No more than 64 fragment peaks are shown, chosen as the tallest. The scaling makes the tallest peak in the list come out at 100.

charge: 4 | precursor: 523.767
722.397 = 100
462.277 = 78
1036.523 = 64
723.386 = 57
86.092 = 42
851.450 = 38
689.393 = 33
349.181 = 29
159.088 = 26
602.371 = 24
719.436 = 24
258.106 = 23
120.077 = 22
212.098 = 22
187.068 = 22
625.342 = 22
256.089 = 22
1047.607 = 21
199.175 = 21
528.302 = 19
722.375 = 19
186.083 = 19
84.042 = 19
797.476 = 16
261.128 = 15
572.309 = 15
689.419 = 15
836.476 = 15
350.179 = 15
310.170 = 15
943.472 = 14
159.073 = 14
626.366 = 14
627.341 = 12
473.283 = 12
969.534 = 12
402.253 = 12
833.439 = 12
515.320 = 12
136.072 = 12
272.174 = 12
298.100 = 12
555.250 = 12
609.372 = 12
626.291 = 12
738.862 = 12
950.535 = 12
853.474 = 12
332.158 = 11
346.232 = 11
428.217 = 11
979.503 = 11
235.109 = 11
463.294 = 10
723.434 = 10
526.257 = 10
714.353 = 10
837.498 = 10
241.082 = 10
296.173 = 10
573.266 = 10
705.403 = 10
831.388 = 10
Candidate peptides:
1. DASVAEAWLLGQEPYLSSR: good, 90%
PTMs: none | Explained intensity: 28% | Source protein: Spectrin beta chain, non-erythrocytic 1 (SPTBN1, Q01082)
Assignments: b2 at 187.068, b3-H2O at 256.089, y3-NH3 at 332.158, y3 at 349.181, y4 at 462.277, b6-H2O at 555.250, y5 at 625.342, b7-H2O at 626.291, y6 at 722.375, y15-H2O++ at 851.450, b9 at 943.472, y8 at 979.503, y9 at 1036.523

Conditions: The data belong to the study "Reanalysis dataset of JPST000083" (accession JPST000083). The sample originates from Homo sapiens. Deep proteome profiling of a human induced pluripotent stem cell line by single-shot LC-MS/MS on a two-meter monolithic silica C18 capillary column without prefractionation. there are no experimental groups. The sample: strain: 414C2 induced pluripotent stem cell line; material: cells. The proteins underwent trypsin digestion. Source instrument: TripleTOF 5600.